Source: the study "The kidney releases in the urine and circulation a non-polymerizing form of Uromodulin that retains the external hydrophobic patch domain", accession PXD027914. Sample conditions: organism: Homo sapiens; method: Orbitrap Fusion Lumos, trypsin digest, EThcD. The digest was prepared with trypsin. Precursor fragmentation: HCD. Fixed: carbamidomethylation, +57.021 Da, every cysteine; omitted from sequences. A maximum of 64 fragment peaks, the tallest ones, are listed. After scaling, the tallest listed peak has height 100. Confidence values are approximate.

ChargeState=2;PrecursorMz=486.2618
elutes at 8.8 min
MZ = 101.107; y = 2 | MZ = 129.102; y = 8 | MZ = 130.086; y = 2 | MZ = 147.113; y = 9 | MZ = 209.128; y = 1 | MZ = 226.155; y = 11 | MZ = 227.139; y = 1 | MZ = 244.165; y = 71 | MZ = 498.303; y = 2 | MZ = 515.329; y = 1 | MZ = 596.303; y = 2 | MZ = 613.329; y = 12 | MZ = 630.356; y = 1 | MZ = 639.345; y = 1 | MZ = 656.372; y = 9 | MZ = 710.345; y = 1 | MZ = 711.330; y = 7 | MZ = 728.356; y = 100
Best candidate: REVLDDPK (0.99)
PTMs: none; Chemical formula: C41H70N12O15; Error: +0.7 ppm; Matched intensity: 94%; Observed mass: 970.509 Da; Stretches of unproven order: R1-L4
Assignments: 101.107 -> imm. K; 129.102 -> y1-H2O; 130.086 -> y1-NH3; 147.113 -> y1; 226.155 -> y2-H2O; 227.139 -> y2-NH3; 244.165 -> y2; 498.303 -> b4; 596.303 -> b5-NH3; 613.329 -> b5; 710.345 -> b6-H2O; 711.330 -> b6-NH3; 728.356 -> b6